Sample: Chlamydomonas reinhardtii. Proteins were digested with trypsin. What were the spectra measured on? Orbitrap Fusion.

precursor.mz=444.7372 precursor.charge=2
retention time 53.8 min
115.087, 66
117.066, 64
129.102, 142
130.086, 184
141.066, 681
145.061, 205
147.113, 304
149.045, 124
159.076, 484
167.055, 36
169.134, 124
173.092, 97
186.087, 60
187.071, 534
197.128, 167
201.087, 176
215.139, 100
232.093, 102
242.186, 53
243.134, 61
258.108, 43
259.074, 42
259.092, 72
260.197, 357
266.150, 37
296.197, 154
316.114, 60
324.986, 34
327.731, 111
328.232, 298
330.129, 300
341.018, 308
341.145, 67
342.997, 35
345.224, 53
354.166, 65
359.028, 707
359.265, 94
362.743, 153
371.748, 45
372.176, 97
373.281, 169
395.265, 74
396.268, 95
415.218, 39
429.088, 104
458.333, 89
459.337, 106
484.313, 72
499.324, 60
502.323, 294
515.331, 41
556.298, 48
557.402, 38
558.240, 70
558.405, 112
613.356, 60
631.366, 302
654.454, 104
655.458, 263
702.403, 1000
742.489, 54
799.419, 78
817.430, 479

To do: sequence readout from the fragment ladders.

The precursor is at m/z 444.7372, its charge is 2+, and its neutral mass is 887.460 Da.

The y ions, taken from the C-terminus, build up from water plus a proton (19.018):
y1 147.113: +128.095 = K
y2 260.197: +113.084 = L/I
y3 373.281: +113.084 = L/I
y4 502.323: +129.042 = E
y5 631.366: +129.043 = E
y6 702.403: +71.037 = A
y7 817.430: +115.027 = D
Subtracting the last y ion from MH+: 71.04 = A

We read the b series from the N-terminus, starting from a proton (1.007):
b(n) 187.071: +186.064 = a gap that may be W, or A + D, or E + G (this step gives no order)
b(n) 258.108: +71.037 = A

The peptide comes out as ADAEELLK, calculated mass 887.460 Da. The ladders do not distinguish L from I.

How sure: near certain
Annotated peaks: y(1) = 147.11, y(2) = 260.20, y(3) = 373.28, y(4) = 502.32, y(5) = 631.37, y(6) = 702.40, y(7) = 817.43, b(2) = 187.07, b(3) = 258.11, y(1)-H2O = 129.10, y(1)-NH3 = 130.09, y(2)-H2O = 242.19, y(4)-H2O = 484.31, y(5)-H2O = 613.36, y(7)-H2O = 799.42, a(2) = 159.08, internal AE-CO = 173.09, internal AE = 201.09, internal EL-CO = 215.14, internal EL = 243.13, internal EE = 259.09, internal DAE = 316.11, internal AEE = 330.13, internal EEL-H2O = 354.17, internal EEL = 372.18